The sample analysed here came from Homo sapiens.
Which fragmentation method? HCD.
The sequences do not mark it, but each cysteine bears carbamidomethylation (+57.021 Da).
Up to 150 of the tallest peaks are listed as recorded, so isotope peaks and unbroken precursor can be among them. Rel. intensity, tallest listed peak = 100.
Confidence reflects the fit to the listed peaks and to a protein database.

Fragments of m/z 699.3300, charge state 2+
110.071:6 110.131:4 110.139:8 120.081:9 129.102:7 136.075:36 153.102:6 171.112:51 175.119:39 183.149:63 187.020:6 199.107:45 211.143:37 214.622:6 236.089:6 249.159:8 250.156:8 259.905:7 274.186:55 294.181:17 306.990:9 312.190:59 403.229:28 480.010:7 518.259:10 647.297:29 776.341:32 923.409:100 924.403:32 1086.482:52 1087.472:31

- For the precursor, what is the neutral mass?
  From (m/z − 1.00728) × 2 we get 1396.645 Da.

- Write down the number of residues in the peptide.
  Peptide length = 11 residues.

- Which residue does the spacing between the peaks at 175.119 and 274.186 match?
  Gap of 99.067 observed, consistent with residue mass 99.068 for valine (V).

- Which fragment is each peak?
  y1 +R at 175.119, y2 +V at 274.186, y3 +E at 403.229, y4 +D at 518.259, y5 +E at 647.297, y6 +E at 776.341, y7 +F at 923.409, y8 +Y at 1086.482, b2 +TP at 199.107, b3 +L at 312.190, b3-H2O at 294.181, a2 at 171.112, internal PL-CO at 183.149, internal PL at 211.143, immonium F at 120.081, immonium Y at 136.075

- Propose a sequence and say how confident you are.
  * TPLYFEEDEVR | 99%

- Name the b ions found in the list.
  b2 and b3.

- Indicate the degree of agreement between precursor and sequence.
  From the calculated m/z, 699.3328, an error of -4.0 ppm follows.

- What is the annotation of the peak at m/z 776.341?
  At m/z 776.341: y6, corresponding to the last 6 residues (EEDEVR), charge 1+.

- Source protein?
  Actin-histidine N-methyltransferase (SETD3, Q86TU7), residues 185 to 195.